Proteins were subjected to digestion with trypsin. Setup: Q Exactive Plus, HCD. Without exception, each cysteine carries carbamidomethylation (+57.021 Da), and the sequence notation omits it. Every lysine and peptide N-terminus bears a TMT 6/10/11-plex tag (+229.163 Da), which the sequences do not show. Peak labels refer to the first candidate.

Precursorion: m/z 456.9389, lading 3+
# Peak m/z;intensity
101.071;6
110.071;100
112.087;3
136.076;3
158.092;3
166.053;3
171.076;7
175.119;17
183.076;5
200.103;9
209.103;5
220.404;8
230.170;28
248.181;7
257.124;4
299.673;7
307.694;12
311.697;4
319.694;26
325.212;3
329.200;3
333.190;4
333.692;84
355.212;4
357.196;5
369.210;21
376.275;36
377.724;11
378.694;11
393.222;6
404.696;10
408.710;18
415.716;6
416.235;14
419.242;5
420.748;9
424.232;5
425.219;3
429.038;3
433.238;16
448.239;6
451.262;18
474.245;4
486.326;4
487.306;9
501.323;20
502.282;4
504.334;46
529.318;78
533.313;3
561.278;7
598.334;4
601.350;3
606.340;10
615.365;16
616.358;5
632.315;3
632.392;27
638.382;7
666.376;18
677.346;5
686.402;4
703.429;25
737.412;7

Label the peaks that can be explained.
376.275 = y(1) +K, 504.334 = y(2) +Q, 632.392 = y(3) +Q, 703.429 = y(4) +A, 420.748 = y(5)^2 +H, 416.235 = b(2) +EG, 529.318 = b(3) +I, 666.376 = b(4) +H, 333.692 = b(4)^2, 737.412 = b(5) +A, 369.210 = b(5)^2, 433.238 = b(6)^2 +Q, 486.326 = y(2)-H2O, 487.306 = y(2)-NH3, 615.365 = y(3)-NH3, 686.402 = y(4)-NH3, 424.232 = b(6)-H2O^2, 501.323 = a(3), 638.382 = a(4), 451.262 = precursor-NH3^3, 200.103 = internal-AQ, 209.103 = internal-HA, 257.124 = internal-QQ, 101.071 = Q immonium, 110.071 = H immonium, 230.170 = cleaved tag

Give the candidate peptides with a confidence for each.
EGIHAQQK
Estimated confidence: 99%
Close rivals: none found

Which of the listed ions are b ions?
b2, b3, b4, b5 and b6.

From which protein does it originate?
Alpha-S1-casein (CSN1S1, P02662, Bos taurus), residues 140 to 147.

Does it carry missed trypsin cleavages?
No.